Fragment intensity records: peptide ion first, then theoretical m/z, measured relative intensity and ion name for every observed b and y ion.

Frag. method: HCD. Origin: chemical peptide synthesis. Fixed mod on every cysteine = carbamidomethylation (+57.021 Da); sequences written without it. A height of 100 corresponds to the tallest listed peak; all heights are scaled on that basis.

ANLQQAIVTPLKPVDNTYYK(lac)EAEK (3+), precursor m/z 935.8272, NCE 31
(147.113,28) = y1
(186.087,100) = b2
(276.155,8) = y2
(299.171,58) = b3
(347.193,8) = y3
(427.230,11) = b4
(476.235,12) = y4
(555.289,7) = b5
(609.288,22) = y9++
(626.326,7) = b6
(639.382,3) = b12++
(666.801,5) = y10++
(676.351,12) = y5
(739.410,7) = b7
(764.862,19) = y12++
(828.909,8) = y13++
(838.478,2) = b8
(839.415,8) = y6
(885.451,4) = y14++
(933.978,18) = y15++
(984.502,5) = y16++
(1002.478,2) = y7
(1090.578,22) = y18++
(1103.526,1) = y8
(1126.096,33) = y19++
(1165.623,2) = b20++
(1190.126,17) = y20++
(1217.568,10) = y9
(1254.155,15) = y21++
(1310.697,2) = y22++
(1332.595,4) = y10
(1431.664,1) = y11
(1528.717,56) = y12
(1866.948,4) = y15
(1967.996,1) = y16

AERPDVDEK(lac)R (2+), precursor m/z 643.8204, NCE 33
(175.119,53) = y1
(201.087,18) = b2
(357.188,52) = b3
(375.235,77) = y2
(454.241,2) = b4
(465.730,14) = y7++
(504.278,63) = y3
(543.781,33) = y8++
(569.268,52) = b5
(608.302,4) = y9++
(619.305,9) = y4
(668.336,8) = b6
(718.373,47) = y5
(783.363,75) = b7
(833.400,8) = y6
(912.406,60) = b8
(930.453,100) = y7
(1112.522,13) = b9

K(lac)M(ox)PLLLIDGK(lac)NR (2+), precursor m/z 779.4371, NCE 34
(175.119,22) = y1
(348.159,14) = b2
(546.299,30) = y4
(661.326,12) = y5
(774.410,17) = y6
(887.495,26) = y7
(1000.579,21) = y8
(1113.663,5) = y9
(1210.715,100) = y10

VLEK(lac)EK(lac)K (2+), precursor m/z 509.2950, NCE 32
(147.113,27) = y1
(213.160,51) = b2
(338.697,1) = y4++
(347.229,26) = y2
(403.219,4) = y5++
(459.761,18) = y6++
(476.271,14) = y3
(542.318,2) = b4
(671.361,4) = b5
(676.388,38) = y4
(805.430,100) = y5
(871.477,1) = b6
(918.514,39) = y6

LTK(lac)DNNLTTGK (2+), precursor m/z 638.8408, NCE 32
(147.113,29) = y1
(204.134,43) = y2
(215.139,37) = b2
(305.182,55) = y3
(317.182,1) = y6++
(379.688,1) = b6++
(406.230,53) = y4
(415.255,3) = b3
(436.230,1) = b7++
(486.753,1) = b8++
(519.314,15) = y5
(530.282,6) = b4
(531.775,38) = y9++
(537.277,1) = b9++
(565.788,1) = b10++
(582.299,35) = y10++
(633.357,12) = y6
(644.325,4) = b5
(747.400,32) = y7
(758.368,8) = b6
(862.427,100) = y8
(871.452,4) = b7
(972.500,1) = b8
(1062.543,69) = y9
(1130.569,1) = b10
(1163.590,17) = y10

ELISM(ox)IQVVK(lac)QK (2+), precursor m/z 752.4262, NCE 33
(147.113,15) = y1
(243.134,100) = b2
(275.171,25) = y2
(356.218,8) = b3
(443.250,3) = b4
(475.287,91) = y3
(531.305,3) = y8++
(574.356,66) = y4
(574.821,2) = y9++
(590.285,8) = b5
(673.424,46) = y5
(801.483,58) = y6
(831.428,2) = b7
(914.567,65) = y7
(930.496,3) = b8
(1061.602,18) = y8
(1148.634,66) = y9
(1261.718,11) = y10

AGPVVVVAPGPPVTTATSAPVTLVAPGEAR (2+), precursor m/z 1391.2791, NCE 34
(175.119,29) = y1
(226.119,23) = b3
(246.156,29) = y2
(325.187,67) = b4
(375.199,8) = y3
(424.255,100) = b5
(523.324,90) = b6
(529.273,67) = y5
(600.310,49) = y6
(622.392,27) = b7
(693.429,19) = b8
(699.378,13) = y7
(812.462,8) = y8
(913.510,12) = y9
(968.031,27) = y20++
(1045.068,13) = y22++
(1109.631,56) = y11
(1180.668,19) = y12
(1267.700,14) = y13
(1368.748,23) = y14
(1439.785,18) = y15
(1540.833,19) = y16
(1641.881,16) = y17
(1838.002,12) = y19
(1935.055,24) = y20

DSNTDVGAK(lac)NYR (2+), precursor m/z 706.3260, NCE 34
(175.119,10) = y1
(203.066,6) = b2
(317.109,5) = b3
(338.182,6) = y2
(418.157,7) = b4
(440.238,1) = y7++
(452.225,9) = y3
(533.184,5) = b5
(632.252,1) = b6
(652.341,13) = y4
(723.378,13) = y5
(780.400,100) = y6
(879.468,41) = y7
(994.495,34) = y8
(1095.543,17) = y9
(1209.586,3) = y10